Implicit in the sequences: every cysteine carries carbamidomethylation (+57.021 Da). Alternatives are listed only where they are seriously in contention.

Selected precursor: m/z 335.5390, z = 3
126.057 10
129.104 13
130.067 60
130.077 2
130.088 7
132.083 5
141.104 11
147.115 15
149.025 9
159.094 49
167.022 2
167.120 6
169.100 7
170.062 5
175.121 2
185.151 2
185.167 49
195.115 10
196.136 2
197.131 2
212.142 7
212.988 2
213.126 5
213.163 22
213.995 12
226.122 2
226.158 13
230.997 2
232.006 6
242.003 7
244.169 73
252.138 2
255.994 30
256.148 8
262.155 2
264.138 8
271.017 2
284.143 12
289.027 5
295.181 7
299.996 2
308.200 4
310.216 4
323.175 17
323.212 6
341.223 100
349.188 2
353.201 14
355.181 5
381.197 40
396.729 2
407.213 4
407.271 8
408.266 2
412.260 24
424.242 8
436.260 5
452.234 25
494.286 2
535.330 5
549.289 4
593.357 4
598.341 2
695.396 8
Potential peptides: {"IVPPWAPPK": "99%"}
Chemical formula: C51H77N11O10; Theoretical neutral mass: 1003.5855 Da; Organism: Homo sapiens; Observed mass: 1003.595 Da
Peak labels:
m/z 129.104: y(1)-H2O
m/z 130.088: y(1)-NH3
m/z 141.104: internal AP-CO
m/z 147.115: y(1)
m/z 159.094: imm W
m/z 167.120: internal PP-CO
m/z 169.100: internal AP
m/z 185.167: a(2)
m/z 195.115: internal PP
m/z 197.131: internal VP
m/z 213.163: b(2)
m/z 226.158: y(2)-H2O
m/z 244.169: y(2)
m/z 256.148: internal PW-CO
m/z 284.143: internal PW
m/z 310.216: b(3)
m/z 323.212: y(3)-H2O
m/z 341.223: y(3)
m/z 355.181: internal PWA
m/z 381.197: internal PPW
m/z 396.729: y(7)++
m/z 407.271: b(4)
m/z 412.260: y(4)
m/z 452.234: internal PPWA
m/z 549.289: internal PPWAP
m/z 593.357: b(5)
m/z 598.341: y(5)
m/z 695.396: y(6)

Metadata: The specimen is from Homo sapiens. The protease here was trypsin. Method used for fragmentation: HCD.